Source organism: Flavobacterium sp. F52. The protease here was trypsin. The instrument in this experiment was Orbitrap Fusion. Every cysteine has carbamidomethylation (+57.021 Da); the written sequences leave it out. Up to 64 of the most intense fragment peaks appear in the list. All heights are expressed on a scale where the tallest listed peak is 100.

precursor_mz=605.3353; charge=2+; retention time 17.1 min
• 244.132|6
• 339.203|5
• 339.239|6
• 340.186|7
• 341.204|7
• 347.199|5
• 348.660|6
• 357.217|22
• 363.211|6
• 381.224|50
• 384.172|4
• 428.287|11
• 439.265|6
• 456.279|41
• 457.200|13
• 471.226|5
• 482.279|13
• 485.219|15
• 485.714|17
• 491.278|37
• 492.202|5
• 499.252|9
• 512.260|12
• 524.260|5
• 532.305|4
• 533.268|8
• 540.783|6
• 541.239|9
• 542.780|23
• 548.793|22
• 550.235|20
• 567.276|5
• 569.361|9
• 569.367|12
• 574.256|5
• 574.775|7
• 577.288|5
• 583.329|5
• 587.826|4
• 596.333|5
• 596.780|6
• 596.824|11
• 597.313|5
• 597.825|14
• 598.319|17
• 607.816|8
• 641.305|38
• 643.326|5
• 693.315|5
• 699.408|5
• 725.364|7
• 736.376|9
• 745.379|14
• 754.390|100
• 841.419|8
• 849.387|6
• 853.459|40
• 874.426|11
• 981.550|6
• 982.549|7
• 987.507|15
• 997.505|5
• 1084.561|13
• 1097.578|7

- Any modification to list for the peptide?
  None to report.

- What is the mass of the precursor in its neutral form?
  It comes to 1208.656 Da, via (m/z − 1.00728) × 2.

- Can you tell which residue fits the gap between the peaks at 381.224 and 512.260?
  Observed 131.036, residue mass 131.040, matched to methionine (M).

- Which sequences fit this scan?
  {"IDKVIEMPHK": "99%"}

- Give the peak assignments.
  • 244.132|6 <?>
• 339.203|5 <b3-H2O>
• 339.239|6 <?>
• 340.186|7 <b3-NH3>
• 341.204|7 <?>
• 347.199|5 <?>
• 348.660|6 <?>
• 357.217|22 <b3>
• 363.211|6 <y3-H2O>
• 381.224|50 <y3>
• 384.172|4 <?>
• 428.287|11 <a4>
• 439.265|6 <?>
• 456.279|41 <b4>
• 457.200|13 <?>
• 471.226|5 <IEMP internal>
• 482.279|13 <y8-H2O++>
• 485.219|15 <?>
• 485.714|17 <?>
• 491.278|37 <y8++>
• 492.202|5 <?>
• 499.252|9 <?>
• 512.260|12 <y4>
• 524.260|5 <?>
• 532.305|4 <?>
• 533.268|8 <?>
• 540.783|6 <?>
• 541.239|9 <?>
• 542.780|23 <?>
• 548.793|22 <y9++>
• 550.235|20 <?>
• 567.276|5 <?>
• 569.361|9 <?>
• 569.367|12 <b5>
• 574.256|5 <?>
• 574.775|7 <?>
• 577.288|5 <?>
• 583.329|5 <?>
• 587.826|4 <?>
• 596.333|5 <precursor-H2O++>
• 596.780|6 <?>
• 596.824|11 <precursor-NH3++>
• 597.313|5 <?>
• 597.825|14 <?>
• 598.319|17 <?>
• 607.816|8 <?>
• 641.305|38 <y5>
• 643.326|5 <?>
• 693.315|5 <?>
• 699.408|5 <?>
• 725.364|7 <?>
• 736.376|9 <y6-H2O>
• 745.379|14 <?>
• 754.390|100 <y6>
• 841.419|8 <?>
• 849.387|6 <?>
• 853.459|40 <y7>
• 874.426|11 <?>
• 981.550|6 <y8>
• 982.549|7 <y8 isotope>
• 987.507|15 <?>
• 997.505|5 <?>
• 1084.561|13 <?>
• 1097.578|7 <?>

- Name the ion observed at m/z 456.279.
  The ion observed at m/z 456.279 is b4. It represents the first 4 residues (IDKV), charge 1+.

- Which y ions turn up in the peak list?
  y3, y4, y5, y6, y7, y8 and y9.